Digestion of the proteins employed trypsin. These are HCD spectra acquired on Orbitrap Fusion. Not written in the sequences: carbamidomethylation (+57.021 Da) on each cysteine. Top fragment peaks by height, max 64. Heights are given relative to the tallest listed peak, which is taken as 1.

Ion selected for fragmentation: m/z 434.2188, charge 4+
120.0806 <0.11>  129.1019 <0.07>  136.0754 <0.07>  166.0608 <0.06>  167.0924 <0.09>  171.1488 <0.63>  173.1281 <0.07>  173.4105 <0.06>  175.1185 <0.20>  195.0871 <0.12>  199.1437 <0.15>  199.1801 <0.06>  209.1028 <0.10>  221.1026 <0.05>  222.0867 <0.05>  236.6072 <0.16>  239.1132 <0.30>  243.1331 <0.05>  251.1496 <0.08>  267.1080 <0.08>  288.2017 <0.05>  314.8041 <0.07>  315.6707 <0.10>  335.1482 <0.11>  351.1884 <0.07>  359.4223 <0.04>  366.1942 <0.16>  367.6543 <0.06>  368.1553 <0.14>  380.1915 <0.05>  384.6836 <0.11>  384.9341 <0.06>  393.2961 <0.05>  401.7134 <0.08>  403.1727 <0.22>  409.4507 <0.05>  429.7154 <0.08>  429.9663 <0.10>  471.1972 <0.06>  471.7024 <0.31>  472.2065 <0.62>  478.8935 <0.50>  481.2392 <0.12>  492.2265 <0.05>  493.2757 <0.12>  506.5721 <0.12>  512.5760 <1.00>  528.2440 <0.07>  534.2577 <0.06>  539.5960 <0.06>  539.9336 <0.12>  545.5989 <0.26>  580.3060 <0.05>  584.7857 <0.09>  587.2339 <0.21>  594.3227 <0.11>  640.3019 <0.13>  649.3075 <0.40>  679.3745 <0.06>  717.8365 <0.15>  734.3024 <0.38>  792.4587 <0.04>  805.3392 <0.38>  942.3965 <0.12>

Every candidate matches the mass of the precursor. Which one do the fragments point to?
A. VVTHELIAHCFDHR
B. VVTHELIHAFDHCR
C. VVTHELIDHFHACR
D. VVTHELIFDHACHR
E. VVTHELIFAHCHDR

Chosen: B (VVTHELIHAFDHCR). Matched b and y ions: 16 for A, 22 for B, 15 for C, 16 for D and 15 for E.

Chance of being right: 0.99
Interpreted peaks: 175.1185 y1 | 335.1482 y2 | 472.2065 y3 | 236.6072 y3++ | 587.2339 y4 | 734.3024 y5 | 367.6543 y5++ | 805.3392 y6 | 403.1727 y6++ | 942.3965 y7 | 471.7024 y7++ | 314.8041 y7+++ | 528.2440 y8++ | 584.7857 y9++ | 649.3075 y10++ | 717.8365 y11++ | 478.8935 y11+++ | 359.4223 y11++++ | 512.5760 y12+++ | 384.6836 y12++++ | 545.5989 y13+++ | 409.4507 y13++++ | 199.1437 b2 | 679.3745 b6 | 792.4587 b7 | 640.3019 y10-H2O++ | 171.1488 a2 | 429.7154 prec-H2O++++ | 209.1028 int(HA) | 221.1026 int(TH-H2O) | 239.1132 int(TH) | 243.1331 int(EL) | 251.1496 int(IH) | 267.1080 int(HE) | 368.1553 int(THE) | 380.1915 int(HEL) | 471.1972 int(HAFD) | 481.2392 int(THEL) | 493.2757 int(HELI) | 120.0806 immonium F | 384.9341 y12++++ 13C | 429.9663 prec-H2O++++ 13C